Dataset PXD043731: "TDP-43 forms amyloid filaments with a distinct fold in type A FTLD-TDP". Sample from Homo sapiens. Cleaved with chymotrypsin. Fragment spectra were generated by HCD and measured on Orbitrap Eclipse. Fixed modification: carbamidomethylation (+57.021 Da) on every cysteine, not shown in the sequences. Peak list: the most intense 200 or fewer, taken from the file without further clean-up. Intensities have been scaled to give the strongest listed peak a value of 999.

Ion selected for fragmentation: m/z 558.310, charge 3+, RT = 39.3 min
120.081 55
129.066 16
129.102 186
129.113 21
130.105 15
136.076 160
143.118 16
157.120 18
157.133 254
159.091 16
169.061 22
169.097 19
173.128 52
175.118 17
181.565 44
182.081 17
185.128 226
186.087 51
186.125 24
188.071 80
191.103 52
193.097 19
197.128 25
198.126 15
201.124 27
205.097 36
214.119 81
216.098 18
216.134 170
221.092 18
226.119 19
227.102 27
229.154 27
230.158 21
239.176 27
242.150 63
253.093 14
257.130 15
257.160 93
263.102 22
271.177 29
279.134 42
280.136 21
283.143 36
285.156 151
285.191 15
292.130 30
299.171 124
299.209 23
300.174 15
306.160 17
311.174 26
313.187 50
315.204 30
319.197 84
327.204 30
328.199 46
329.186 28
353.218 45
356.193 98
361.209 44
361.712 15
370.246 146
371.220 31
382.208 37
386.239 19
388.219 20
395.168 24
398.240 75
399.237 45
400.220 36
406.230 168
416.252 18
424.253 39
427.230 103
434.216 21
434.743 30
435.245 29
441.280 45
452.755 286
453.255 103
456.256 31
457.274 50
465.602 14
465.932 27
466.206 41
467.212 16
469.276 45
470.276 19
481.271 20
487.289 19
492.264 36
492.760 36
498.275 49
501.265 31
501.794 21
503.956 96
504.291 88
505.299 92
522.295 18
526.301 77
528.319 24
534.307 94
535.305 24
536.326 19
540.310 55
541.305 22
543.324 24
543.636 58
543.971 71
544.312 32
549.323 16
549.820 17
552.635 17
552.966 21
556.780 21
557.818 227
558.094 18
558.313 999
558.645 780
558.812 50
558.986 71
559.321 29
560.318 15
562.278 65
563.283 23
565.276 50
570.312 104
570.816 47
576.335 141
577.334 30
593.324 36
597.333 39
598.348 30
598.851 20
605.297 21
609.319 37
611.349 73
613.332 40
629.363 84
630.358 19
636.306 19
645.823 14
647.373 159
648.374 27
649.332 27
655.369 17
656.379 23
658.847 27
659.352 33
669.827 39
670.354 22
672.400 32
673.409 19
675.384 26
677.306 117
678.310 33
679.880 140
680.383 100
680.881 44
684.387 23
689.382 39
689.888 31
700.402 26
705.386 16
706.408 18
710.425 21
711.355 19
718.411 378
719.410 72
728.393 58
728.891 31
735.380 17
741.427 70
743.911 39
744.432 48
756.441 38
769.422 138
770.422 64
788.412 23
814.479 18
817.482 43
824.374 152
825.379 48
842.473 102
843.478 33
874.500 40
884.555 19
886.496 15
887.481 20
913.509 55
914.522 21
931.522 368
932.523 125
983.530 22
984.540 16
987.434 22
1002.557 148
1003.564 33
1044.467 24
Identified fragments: 182.081 = y1 +Y; 279.134 = y2 +P; 534.307 = y4 +VR; 649.332 = y5 +D; 452.755 = y7++ +VR; 609.319 = y10++ +SPE; 658.847 = y11++ +V; 201.124 = b2 +TV; 543.324 = b5 +RVS; 769.422 = b7 +PE; 434.743 = b8++ +V; 570.312 = b10++ +RD; 788.412 = y6-NH3; 886.496 = y7-H2O; 887.481 = y7-NH3; 728.393 = y12-NH3++; 526.301 = b5-NH3; 689.382 = b12-NH3++; 173.128 = a2; 741.427 = a7; 552.635 = precursor-NH3+++; 558.313 = precursor+++; 129.113 = Imm-R; 136.076 = Imm-Y; 435.245 = b8++ iso1; 453.255 = y7++ iso1; 535.305 = y4 iso1; 552.966 = precursor-NH3+++ iso1; 558.645 = precursor+++ iso1; 570.816 = b10++ iso1; 659.352 = y11++ iso1; 689.888 = b12-NH3++ iso1; 728.891 = y12-NH3++ iso1; 770.422 = b7 iso1
Possible peptides:
- TVRVSPEVRDVRPY, probability 99%
Molecular formula: C73H121N23O22
Monoisotopic mass: 1671.9057 Da
Intensity explained: 29%
Organism: Homo sapiens
Observed mass: 1671.908 Da
Order not fixed by the main ion series: T1-V2, P6-E7, V11-R12